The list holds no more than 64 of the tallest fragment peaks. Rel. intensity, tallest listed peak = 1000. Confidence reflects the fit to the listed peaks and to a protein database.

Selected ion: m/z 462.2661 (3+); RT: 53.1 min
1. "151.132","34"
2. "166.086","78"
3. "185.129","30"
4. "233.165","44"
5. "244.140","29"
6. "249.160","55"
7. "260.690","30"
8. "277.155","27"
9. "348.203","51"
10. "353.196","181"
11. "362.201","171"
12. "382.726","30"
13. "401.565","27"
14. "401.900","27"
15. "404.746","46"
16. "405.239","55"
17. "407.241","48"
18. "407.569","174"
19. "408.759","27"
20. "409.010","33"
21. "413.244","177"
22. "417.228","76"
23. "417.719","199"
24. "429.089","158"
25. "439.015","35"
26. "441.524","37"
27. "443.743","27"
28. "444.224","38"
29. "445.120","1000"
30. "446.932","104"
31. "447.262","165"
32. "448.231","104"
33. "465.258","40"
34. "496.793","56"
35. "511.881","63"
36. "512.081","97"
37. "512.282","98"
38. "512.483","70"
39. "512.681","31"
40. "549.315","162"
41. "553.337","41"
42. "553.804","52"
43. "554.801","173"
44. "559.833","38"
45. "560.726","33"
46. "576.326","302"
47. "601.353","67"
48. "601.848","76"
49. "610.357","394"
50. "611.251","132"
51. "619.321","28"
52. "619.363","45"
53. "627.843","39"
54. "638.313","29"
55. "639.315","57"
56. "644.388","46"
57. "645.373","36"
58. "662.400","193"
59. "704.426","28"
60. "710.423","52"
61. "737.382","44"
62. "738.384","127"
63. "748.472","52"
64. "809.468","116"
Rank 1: SRFGKFIRINF (confident)
PTMs: none
Monoisotopic mass: 1383.7775 Da
Explained intensity: 34%
Ions assigned:
1. "151.132","34" [?]
2. "166.086","78" [y1]
3. "185.129","30" [?]
4. "233.165","44" [?]
5. "244.140","29" [b2]
6. "249.160","55" [?]
7. "260.690","30" [?]
8. "277.155","27" [?]
9. "348.203","51" [?]
10. "353.196","181" [b6-H2O++]
11. "362.201","171" [b6++]
12. "382.726","30" [?]
13. "401.565","27" [?]
14. "401.900","27" [?]
15. "404.746","46" [?]
16. "405.239","55" [y6++]
17. "407.241","48" [?]
18. "407.569","174" [?]
19. "408.759","27" [?]
20. "409.010","33" [?]
21. "413.244","177" [?]
22. "417.228","76" [?]
23. "417.719","199" [?]
24. "429.089","158" [?]
25. "439.015","35" [?]
26. "441.524","37" [?]
27. "443.743","27" [?]
28. "444.224","38" [?]
29. "445.120","1000" [?]
30. "446.932","104" [?]
31. "447.262","165" [?]
32. "448.231","104" [b4]
33. "465.258","40" [?]
34. "496.793","56" [b8++]
35. "511.881","63" [?]
36. "512.081","97" [?]
37. "512.282","98" [?]
38. "512.483","70" [?]
39. "512.681","31" [?]
40. "549.315","162" [y4]
41. "553.337","41" [b9++]
42. "553.804","52" [?]
43. "554.801","173" [?]
44. "559.833","38" [?]
45. "560.726","33" [?]
46. "576.326","302" [b5]
47. "601.353","67" [b10-H2O++]
48. "601.848","76" [b10-NH3++]
49. "610.357","394" [b10++]
50. "611.251","132" [?]
51. "619.321","28" [?]
52. "619.363","45" [?]
53. "627.843","39" [?]
54. "638.313","29" [?]
55. "639.315","57" [?]
56. "644.388","46" [?]
57. "645.373","36" [y5-NH3]
58. "662.400","193" [y5]
59. "704.426","28" [?]
60. "710.423","52" [?]
61. "737.382","44" [?]
62. "738.384","127" [?]
63. "748.472","52" [?]
64. "809.468","116" [y6]

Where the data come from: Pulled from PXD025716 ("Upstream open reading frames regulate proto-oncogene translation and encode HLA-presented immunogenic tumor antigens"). Taxonomy: Homo sapiens. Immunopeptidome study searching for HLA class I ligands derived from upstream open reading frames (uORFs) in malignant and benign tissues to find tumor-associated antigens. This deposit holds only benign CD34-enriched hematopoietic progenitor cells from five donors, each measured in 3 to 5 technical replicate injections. Conditions of this sample: material: CD34-enriched hematopoietic progenitor cells from mobilized blood; clinical group: benign (no hematological malignancy); extract: HLA class I peptides (W6/32 immunoaffinity); method: nano-LC-MS/MS, Orbitrap Fusion Lumos, CID, positive. Take into account that no protease digestion was applied to these peptides. The fragmentation method was CID.